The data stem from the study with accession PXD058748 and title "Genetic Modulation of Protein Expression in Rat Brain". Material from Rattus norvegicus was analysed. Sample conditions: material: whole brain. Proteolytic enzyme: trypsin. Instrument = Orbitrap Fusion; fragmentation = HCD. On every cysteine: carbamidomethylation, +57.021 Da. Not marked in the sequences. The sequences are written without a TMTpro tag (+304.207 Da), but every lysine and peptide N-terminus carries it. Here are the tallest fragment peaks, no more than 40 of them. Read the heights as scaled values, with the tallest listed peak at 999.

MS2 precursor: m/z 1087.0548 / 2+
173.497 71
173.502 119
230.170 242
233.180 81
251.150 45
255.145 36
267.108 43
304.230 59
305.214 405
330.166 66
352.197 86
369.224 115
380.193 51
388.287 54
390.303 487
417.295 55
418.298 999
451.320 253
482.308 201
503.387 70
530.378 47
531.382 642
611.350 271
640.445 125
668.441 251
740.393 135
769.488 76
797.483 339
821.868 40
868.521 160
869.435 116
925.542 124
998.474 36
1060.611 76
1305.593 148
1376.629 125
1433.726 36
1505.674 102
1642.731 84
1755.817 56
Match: IIHEAGYSEEECK 0.99
Modified residues: only the fixed ones; Precursor error: -3.1 ppm; Intensity explained: 80%; Protein match: Guanine nucleotide-binding protein G(i) subunit alpha-1 (Gnai1, P10824); Location: 55-67; Stretches of unproven order: Y7-S8
Labelled peaks:
m/z 251.15: internal IH
m/z 267.11: internal HE
m/z 305.21: cleaved tag
m/z 380.19: internal IHE
m/z 390.30: a1
m/z 418.30: b1
m/z 451.32: y1
m/z 503.39: a2
m/z 531.38: b2
m/z 611.35: y2
m/z 640.45: a3
m/z 668.44: b3
m/z 740.39: y3
m/z 769.49: a4
m/z 797.48: b4
m/z 821.87: y11(2+)
m/z 868.52: b5
m/z 869.44: y4
m/z 925.54: b6
m/z 998.47: y5
m/z 1305.59: y8
m/z 1376.63: y9
m/z 1433.73: b10
m/z 1505.67: y10
m/z 1642.73: y11
m/z 1755.82: y12